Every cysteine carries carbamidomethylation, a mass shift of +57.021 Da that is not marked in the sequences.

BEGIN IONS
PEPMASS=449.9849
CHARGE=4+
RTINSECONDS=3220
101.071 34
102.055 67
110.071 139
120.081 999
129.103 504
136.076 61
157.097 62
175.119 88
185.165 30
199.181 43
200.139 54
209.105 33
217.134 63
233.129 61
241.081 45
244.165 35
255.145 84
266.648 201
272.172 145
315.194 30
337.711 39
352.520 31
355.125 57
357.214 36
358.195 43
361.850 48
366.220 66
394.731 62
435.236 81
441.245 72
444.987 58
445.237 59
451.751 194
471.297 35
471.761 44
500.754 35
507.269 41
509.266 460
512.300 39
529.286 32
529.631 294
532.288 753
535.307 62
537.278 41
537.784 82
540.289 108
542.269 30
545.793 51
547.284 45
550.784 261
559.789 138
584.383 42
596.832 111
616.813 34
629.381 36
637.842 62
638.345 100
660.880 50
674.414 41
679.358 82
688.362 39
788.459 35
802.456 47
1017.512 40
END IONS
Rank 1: HARPVLGGNDTFPYPR
Confidence: near certain
Modified residues: none
Molecular formula: C81H121N25O22
Theoretical neutral mass: 1795.9118 Da
Error: -0.7 ppm
Peptide ends: one end was not made by the enzyme
Matched peaks: Imm-H (110.071), Imm-F (120.081), Imm-Y (136.076), y1+ (175.119), b2+ (209.105), y2-NH3+ (255.145), y4++ (266.648), y2+ (272.172), b6++ (337.711), b7-H2O++ (357.214), b7++ (366.220), b8++ (394.731), y3+ (435.236), b9++ (451.751), b10-NH3++ (500.754), b10++ (509.266), y4+ (532.288), b11-H2O++ (550.784), b11++ (559.789), b6+ (674.414), y5+ (679.358), b8+ (788.459)

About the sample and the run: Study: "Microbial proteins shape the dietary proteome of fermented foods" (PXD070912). Sample conditions: material: tempeh; extract: SDS lysate, S-Trap tryptic peptides. Proteolysis: trypsin. Fragmentation was carried out by HCD, with Orbitrap Exploris 480 as the instrument.